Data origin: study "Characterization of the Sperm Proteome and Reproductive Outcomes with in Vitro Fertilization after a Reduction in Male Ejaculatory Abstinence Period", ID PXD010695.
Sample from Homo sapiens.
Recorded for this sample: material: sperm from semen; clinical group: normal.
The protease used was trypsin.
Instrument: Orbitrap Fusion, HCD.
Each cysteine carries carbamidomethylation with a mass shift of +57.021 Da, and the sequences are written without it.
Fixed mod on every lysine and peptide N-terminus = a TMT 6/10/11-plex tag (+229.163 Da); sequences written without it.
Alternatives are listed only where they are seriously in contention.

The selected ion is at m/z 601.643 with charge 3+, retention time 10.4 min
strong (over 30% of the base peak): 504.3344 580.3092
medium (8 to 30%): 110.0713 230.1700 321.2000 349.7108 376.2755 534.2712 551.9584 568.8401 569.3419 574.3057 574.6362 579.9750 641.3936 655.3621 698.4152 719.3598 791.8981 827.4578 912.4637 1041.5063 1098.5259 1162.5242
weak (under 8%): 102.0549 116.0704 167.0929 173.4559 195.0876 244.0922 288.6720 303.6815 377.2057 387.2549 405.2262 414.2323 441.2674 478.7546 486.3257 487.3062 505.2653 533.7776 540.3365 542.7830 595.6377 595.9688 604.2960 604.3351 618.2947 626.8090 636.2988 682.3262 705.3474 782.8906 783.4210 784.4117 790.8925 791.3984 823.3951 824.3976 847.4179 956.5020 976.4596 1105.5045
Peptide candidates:
#1 M(ox)QVDQEEGHQK	confident
Mods: oxidation on M1; Chemical formula: C69[13C]8H125N19[15N]2O26S; Theoretical neutral mass: 1801.9034 Da; Share of listed intensity explained: 77%; Bonds covered: 10 of 10; Species: Homo sapiens; Residues the ladder does not order: none
Explained peaks:
y1 376.2755
y2 504.3344
y3 641.3936
y3 2+ 321.2000
y4 698.4152
y4 2+ 349.7108
y5 827.4578
y5 2+ 414.2323
y6 956.5020
y6 2+ 478.7546
y7 2+ 542.7830
b1 377.2057
b2 505.2653
b3 604.3351
b4 719.3598
b5 847.4179
b6 976.4596
b7 1105.5045
b8 1162.5242
y2-H2O 486.3257
y2-NH3 487.3062
y5-H2O 2+ 405.2262
y7-H2O 2+ 533.7776
y7-NH3 2+ 534.2712
y10-NH3 2+ 705.3474
b2-CH4SO 441.2674
b3-CH4SO 540.3365
b4-CH4SO 655.3621
b5-CH4SO 783.4210
b6-CH4SO 912.4637
b7-CH4SO 1041.5063
b8-CH4SO 1098.5259
precursor-CH4SO 3+ 580.3092
precursor-H2O 3+ 595.6377
precursor-NH3 3+ 595.9688
int(GH-CO) 167.0929
int(GH) 195.0876
int(DQ) 244.0922
Imm-E 102.0549
Imm-H 110.0713
cleaved tag 230.1700